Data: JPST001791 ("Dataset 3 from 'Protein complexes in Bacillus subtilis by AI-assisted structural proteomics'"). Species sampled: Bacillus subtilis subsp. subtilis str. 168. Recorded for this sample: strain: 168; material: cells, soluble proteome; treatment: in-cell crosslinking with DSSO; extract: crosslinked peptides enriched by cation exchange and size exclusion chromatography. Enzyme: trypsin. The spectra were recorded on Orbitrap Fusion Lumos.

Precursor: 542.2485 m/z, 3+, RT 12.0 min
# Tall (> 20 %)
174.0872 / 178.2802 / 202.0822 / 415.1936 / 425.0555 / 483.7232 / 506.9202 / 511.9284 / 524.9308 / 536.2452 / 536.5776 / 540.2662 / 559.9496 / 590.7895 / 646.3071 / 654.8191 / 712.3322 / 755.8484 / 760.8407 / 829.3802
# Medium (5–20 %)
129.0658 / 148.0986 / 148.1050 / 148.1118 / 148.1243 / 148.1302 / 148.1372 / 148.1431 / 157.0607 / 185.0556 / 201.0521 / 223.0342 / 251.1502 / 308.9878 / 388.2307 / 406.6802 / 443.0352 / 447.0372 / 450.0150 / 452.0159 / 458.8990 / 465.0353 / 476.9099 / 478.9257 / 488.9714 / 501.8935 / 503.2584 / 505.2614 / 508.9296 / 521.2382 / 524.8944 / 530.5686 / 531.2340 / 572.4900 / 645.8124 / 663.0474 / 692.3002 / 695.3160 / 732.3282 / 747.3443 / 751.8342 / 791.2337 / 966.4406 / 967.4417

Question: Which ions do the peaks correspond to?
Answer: {"174.0872": "a2", "185.0556": "b2-NH3", "202.0822": "b2", "251.1502": "int IH", "388.2307": "y3", "406.6802": "y7-NH3^2", "415.1936": "y7^2", "483.7232": "y8^2", "503.2584": "y4", "536.2452": "parent-H2O^3", "536.5776": "parent-NH3^3", "540.2662": "y9^2", "590.7895": "y10^2", "645.8124": "y11-H2O^2", "646.3071": "y11-NH3^2", "654.8191": "y11^2", "712.3322": "y12^2", "732.3282": "y6", "755.8484": "y13^2", "829.3802": "y7", "966.4406": "y8"}

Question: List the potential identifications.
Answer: NSDQTIHPNDDVNR
Est. probability: 0.99